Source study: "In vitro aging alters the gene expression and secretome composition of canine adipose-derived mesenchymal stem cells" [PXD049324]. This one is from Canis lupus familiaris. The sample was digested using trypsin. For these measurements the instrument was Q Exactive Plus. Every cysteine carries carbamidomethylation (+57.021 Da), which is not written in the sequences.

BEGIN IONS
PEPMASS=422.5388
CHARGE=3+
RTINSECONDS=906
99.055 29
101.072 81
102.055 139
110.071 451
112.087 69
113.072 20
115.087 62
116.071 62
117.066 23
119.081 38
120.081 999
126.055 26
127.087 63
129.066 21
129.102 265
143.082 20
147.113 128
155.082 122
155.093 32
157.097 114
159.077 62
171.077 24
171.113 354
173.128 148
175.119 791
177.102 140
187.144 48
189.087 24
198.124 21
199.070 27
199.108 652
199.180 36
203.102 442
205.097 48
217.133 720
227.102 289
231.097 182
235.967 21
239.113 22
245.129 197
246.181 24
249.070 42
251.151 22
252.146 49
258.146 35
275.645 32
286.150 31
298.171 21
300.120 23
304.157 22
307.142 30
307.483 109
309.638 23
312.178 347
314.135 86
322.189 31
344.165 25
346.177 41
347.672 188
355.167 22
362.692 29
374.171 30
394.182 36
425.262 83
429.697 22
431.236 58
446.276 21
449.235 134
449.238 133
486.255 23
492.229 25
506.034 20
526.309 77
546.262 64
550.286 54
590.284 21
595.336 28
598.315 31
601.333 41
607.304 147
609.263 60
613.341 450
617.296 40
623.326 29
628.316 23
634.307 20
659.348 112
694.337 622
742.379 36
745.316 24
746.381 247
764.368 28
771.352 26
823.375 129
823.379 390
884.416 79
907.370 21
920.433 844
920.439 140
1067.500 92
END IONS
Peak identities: y1 at 175.119 | y2 at 312.178 | y3 at 449.238 | y4 at 550.286 | y4 2+ at 275.645 | y5 at 607.304 | y5 2+ at 304.157 | y6 at 694.337 | y6 2+ at 347.672 | y7 at 823.379 | y8 at 920.433 | y8 3+ at 307.483 | y9 at 1067.500 | b2 at 199.108 | b3 at 346.177 | y5-NH3 at 590.284 | a2 at 171.113 | internal-GT at 159.077 | internal-PF-CO at 217.133 | internal-PE at 227.102 | internal-TH at 239.113 | internal-PF at 245.129 | internal-PES at 314.135 | internal-FPE at 374.171 | internal-PESGTH at 609.263 | imm. E at 102.055 | imm. H at 110.071 | imm. R-NH3 at 112.087 | imm. F at 120.081
Call: TPFPESGTHHR, 99%
Calculated monoisotopic mass: 1264.5949 Da
Share of listed intensity explained: 63%
Backbone bonds with an ion: 9 of 10
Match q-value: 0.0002
Neutral mass: 1264.595 Da
Residues whose order the peaks leave open: T1-P2
Further peaks fit a co-eluting peptide: TESTIHR [z=2] - b2 at 231.097 | y3 at 425.262 | y4 at 526.309 | y5 at 613.341 | y6 at 742.379